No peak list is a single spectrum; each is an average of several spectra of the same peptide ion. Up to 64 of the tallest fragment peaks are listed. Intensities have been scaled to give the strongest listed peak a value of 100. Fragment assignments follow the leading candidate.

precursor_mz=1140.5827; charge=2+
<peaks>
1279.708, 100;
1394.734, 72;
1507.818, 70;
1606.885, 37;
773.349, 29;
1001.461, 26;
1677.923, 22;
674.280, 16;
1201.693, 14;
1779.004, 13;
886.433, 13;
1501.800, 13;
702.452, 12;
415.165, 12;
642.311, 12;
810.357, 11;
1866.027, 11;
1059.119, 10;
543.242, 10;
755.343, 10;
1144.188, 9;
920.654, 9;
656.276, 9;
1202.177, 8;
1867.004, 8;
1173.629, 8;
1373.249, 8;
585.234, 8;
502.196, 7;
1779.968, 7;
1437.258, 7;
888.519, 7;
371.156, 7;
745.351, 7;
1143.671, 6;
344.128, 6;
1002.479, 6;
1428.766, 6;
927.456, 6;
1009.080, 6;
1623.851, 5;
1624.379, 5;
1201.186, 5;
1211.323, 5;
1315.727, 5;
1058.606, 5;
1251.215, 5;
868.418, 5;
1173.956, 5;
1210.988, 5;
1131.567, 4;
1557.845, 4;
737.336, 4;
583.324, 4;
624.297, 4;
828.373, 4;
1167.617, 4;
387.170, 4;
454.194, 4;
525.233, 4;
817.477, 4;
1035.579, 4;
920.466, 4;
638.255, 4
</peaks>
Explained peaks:
  1279.708 y11
  1394.734 y12
  1507.818 y13
  1606.885 y14
  773.349 b8
  1001.461 b10
  1677.923 y15
  674.280 b7
  886.433 b9
  702.452 y6
  415.165 b4
  543.242 int. PDASTA
  755.343 b8-H2O
  656.276 b7-H2O
  585.234 b6-H2O
  502.196 b5
  888.519 y8
  371.156 int. PDAS
  745.351 a8
  344.128 b3
  1002.479 b10 isotope
  868.418 b9-H2O
  1131.567 prec-H2O++
  387.170 a4
  817.477 y7
  1035.579 y9
First choice: MPDASTAVIDPFFADSTLIIR
How sure: 99%
Modifications: none; Formula: C103H162N24O32S; Cleavages seen: 12 of 20; From protein: Glutamine synthetase (glnA, P0A9C5); Protein's organism: Escherichia coli

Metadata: The sample was taken from Escherichia coli. Fragmentation type: HCD.